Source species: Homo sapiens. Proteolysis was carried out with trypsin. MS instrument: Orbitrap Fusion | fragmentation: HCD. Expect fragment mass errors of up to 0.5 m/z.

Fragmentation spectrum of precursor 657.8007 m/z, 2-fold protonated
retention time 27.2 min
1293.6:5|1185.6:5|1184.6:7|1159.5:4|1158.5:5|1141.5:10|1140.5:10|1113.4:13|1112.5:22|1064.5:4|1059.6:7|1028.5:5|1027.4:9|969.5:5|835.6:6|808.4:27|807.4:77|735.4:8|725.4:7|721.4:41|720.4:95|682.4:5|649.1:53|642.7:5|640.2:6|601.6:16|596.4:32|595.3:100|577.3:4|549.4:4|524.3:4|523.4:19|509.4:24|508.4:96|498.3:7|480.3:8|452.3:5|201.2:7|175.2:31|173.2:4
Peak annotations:
173.2	a2
175.2	y1
201.2	b2
452.3	a4
480.3	b4
508.4	y4
509.4	y4 isotope
577.3	b5-H2O
595.3	b5
596.4	b5 isotope
601.6	y10^2
649.1	prec-H2O^2
720.4	y6
721.4	y6 isotope
807.4	b7
808.4	b7 isotope
835.6	y7
969.5	y8-NH3
1027.4	b9
1028.5	b9 isotope
1112.5	a10
1140.5	b10
1184.6	y10-NH3
1185.6	y10-NH3 isotope
Call: LSQEDPDYGIR plus a sodium ion in place of a proton (+21.982 Da), site not determined
ID confidence: probable
Taxon: Homo sapiens